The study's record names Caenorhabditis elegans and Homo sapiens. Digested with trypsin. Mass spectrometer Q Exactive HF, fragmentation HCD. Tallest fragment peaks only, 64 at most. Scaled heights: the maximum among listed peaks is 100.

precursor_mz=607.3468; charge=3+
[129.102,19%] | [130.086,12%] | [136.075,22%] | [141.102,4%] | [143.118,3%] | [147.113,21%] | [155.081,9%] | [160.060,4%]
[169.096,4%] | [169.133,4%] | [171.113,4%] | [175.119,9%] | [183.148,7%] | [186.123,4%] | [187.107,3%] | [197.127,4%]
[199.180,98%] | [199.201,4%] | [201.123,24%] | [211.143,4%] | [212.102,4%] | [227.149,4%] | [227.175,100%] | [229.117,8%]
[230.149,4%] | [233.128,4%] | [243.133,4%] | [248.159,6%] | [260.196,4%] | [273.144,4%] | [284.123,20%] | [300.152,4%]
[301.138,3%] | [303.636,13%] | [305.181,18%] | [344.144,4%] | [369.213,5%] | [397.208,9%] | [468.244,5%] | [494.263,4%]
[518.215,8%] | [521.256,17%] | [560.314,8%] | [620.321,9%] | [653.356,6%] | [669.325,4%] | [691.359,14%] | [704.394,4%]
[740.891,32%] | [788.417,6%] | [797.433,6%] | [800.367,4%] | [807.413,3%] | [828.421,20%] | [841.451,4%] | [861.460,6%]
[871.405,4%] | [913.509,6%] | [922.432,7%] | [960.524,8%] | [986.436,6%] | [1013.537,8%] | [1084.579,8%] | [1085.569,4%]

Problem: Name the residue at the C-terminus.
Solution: K (lysine).

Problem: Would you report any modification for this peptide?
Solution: Yes, as follows: carbamidomethylation on K9.

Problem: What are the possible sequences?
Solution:
* LLLPGELAK(+57.02)HAVSEGTK: probable

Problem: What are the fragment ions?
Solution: [(147.113, "y1"), (248.159, "y2"), (305.181, "y3"), (521.256, "y5"), (620.321, "y6"), (691.359, "y7"), (828.421, "y8"), (1013.537, "y9"), (1084.579, "y10"), (740.891, "y14^2+"), (494.263, "y14^3+"), (797.433, "y15^2+"), (227.175, "b2"), (129.102, "y1-18"), (130.086, "y1-17"), (230.149, "y2-18"), (199.180, "a2"), (143.118, "internal AV-28"), (155.081, "internal PG"), (169.096, "internal VS-18"), (171.113, "internal AV"), (183.148, "internal LP-28"), (187.107, "internal VS"), (211.143, "internal LP"), (243.133, "internal EL"), (284.123, "internal PGE"), (397.208, "internal LPGE"), (468.244, "internal PGELA"), (653.356, "internal PGELAK(+57.02)")]